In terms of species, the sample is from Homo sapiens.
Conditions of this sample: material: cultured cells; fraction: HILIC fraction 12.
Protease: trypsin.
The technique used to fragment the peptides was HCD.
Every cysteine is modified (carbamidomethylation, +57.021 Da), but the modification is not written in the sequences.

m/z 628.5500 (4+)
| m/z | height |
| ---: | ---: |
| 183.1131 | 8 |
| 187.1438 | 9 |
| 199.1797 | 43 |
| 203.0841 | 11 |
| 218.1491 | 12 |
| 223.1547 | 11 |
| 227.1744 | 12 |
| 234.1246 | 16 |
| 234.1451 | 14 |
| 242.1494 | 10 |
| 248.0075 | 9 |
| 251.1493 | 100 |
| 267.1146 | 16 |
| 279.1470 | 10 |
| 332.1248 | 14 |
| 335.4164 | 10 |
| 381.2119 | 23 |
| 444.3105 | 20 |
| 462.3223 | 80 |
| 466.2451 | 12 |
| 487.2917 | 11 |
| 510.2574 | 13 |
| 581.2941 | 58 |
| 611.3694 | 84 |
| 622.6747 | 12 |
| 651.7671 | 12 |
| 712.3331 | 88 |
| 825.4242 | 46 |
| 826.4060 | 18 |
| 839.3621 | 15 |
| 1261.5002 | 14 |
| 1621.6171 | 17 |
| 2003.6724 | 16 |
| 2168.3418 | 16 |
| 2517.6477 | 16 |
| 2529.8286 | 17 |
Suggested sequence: LHSQEEDFRLQN(deam)STLMAEFSK 60%; alternatively LHSQEEDFRLQ(deam)NSTLMAEFSK 30%
The fragments leave the site open.
Source protein: GRIP1-associated protein 1 (GRIPAP1, Q4V328)
Position in protein: 82-102
Measured neutral mass: 2510.171 Da
Annotated peaks (best match): 234.1451 is y2; 381.2119 is y3; 510.2574 is y4; 581.2941 is y5; 712.3331 is y6; 825.4242 is y7; 251.1493 is b2; 466.2451 is b4; 839.3621 is b7; 223.1547 is a2; 203.0841 is MA internal; 242.1494 is LQ internal